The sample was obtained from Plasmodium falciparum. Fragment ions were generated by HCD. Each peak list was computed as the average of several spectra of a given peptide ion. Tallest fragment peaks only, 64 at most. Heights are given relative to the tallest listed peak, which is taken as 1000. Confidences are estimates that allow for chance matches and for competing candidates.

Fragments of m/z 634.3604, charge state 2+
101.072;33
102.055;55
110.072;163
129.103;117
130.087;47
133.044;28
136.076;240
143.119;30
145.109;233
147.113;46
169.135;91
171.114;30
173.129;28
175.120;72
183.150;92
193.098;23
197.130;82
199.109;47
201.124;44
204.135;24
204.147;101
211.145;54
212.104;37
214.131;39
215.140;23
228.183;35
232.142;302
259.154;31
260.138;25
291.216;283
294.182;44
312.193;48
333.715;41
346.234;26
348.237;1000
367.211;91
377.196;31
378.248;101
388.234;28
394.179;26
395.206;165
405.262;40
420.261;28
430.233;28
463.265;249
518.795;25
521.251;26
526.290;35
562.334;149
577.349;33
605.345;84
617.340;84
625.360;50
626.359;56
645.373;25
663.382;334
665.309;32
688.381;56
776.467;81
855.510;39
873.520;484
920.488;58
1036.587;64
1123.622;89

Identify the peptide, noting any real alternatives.
(+144.10)-SYPITVDGK(+144.10)
Estimated probability: 99%

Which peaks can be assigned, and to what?
136.08 → Imm-Y
145.11 → tag ion
173.13 → internal TV-CO
183.15 → internal PI-CO
197.13 → internal IT-H2O
201.12 → internal TV
204.15 → a1
211.15 → internal PI
215.14 → internal IT
232.14 → b1
291.22 → y1
294.18 → internal PIT-H2O
312.19 → internal PIT
348.24 → y2
367.21 → a2
377.20 → b2-H2O
395.21 → b2
463.27 → y3
518.80 → y8²⁺
526.29 → internal PITVD
562.33 → y4
577.35 → a4
605.35 → b4
625.36 → precursor-H2O²⁺
645.37 → y5-H2O
663.38 → y5
688.38 → b5-H2O
776.47 → y6
855.51 → y7-H2O
873.52 → y7
920.49 → b7
1036.59 → y8

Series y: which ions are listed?
y1, y2, y3, y4, y5, y6, y7 and y8.

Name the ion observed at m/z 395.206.
m/z 395.206 corresponds to b2, i.e. the first 2 residues (SY), charge 1+.